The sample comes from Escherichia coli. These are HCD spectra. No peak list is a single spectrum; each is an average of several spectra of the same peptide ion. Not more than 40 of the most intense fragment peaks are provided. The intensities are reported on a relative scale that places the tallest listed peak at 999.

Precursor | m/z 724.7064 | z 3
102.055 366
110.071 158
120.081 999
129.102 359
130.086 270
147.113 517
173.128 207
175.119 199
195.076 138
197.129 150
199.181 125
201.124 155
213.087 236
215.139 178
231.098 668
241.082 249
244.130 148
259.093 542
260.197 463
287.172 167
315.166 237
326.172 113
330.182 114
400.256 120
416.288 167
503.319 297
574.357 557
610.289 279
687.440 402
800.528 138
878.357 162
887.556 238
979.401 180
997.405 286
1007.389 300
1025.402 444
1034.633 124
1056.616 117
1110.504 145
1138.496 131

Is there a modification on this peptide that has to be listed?
Yes. On the peptide: a sodium ion in place of a proton on E5.

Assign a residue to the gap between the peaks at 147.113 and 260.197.
The gap is 113.084, which matches leucine or isoleucine (L/I), residue mass 113.084.

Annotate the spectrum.
120.081 (imm. F) | 231.098 (a_2) | 574.357 (y_6) | 259.093 (b_2) | 147.113 (y_1) | 260.197 (y_2) | 1025.402 (b_9) | 687.440 (y_7) | 102.055 (a_1) | 129.102 (y_1-18) | 1007.389 (b_9-18) | 503.319 (y_5) | 997.405 (a_9) | 130.086 (y_1-17) | 241.082 (b_2-18) | 887.556 (y_9) | 315.166 (internal ASGV) | 173.128 (internal SL-28) | 215.139 (internal LT) | 416.288 (y_4) | 878.357 (b_8-18) | 201.124 (internal SL) | 197.129 (internal LT-18) | 244.130 (internal SGV) | 1110.504 (a_10) | 800.528 (y_8) | 1138.496 (b_10) | 1034.633 (y_10)

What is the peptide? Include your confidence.
EELTEASNELFSLIASGVIK, carrying a sodium ion in place of a proton (+21.982 Da) at an undetermined site
ID confidence: confident